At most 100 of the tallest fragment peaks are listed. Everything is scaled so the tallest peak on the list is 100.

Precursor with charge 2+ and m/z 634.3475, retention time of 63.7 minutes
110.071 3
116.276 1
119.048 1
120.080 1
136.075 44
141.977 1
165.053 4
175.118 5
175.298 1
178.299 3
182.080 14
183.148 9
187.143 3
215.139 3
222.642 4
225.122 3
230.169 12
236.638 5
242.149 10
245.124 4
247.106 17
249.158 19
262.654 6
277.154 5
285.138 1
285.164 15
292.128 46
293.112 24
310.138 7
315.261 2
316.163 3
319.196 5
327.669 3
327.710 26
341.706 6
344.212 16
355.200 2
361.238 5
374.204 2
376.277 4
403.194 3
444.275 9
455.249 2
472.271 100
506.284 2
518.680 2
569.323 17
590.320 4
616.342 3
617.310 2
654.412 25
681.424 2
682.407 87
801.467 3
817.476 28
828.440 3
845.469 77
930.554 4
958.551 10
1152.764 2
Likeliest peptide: [+229.1629]-NQPIYIQY
ID confidence: 0.99
Mods: a TMT 6/10/11-plex tag on the N-terminus
Molecular formula: C57[13C]4H91N12[15N]O16
Precursor mass error: -0.5 ppm
Intensity explained: 76%
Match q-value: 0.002
Order taken from the database: none
Assignments: 136.075 imm Y | 182.080 y1 | 230.169 tag ion | 242.149 int IQ | 249.158 int IY-CO | 277.154 int IY | 292.128 y2-H2O | 293.112 y2-NH3 | 310.138 y2 | 344.212 b1 | 374.204 int PIY | 444.275 a2 | 472.271 b2 | 569.323 b3 | 654.412 a4 | 682.407 b4 | 817.476 a5 | 828.440 b5-NH3 | 845.469 b5 | 930.554 a6 | 958.551 b6

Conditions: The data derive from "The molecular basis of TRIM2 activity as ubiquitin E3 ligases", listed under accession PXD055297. Species listed for the study: Homo sapiens and Mus musculus. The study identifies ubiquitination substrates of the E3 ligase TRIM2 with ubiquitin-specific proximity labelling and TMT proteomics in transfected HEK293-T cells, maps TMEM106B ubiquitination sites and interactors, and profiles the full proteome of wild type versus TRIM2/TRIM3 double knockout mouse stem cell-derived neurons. Sample details: method: TMT isobaric labelling, high pH reversed-phase fractionation, nanoLC-MS/MS DDA; fraction: fraction 10. The protease here was trypsin. Fragmented by HCD.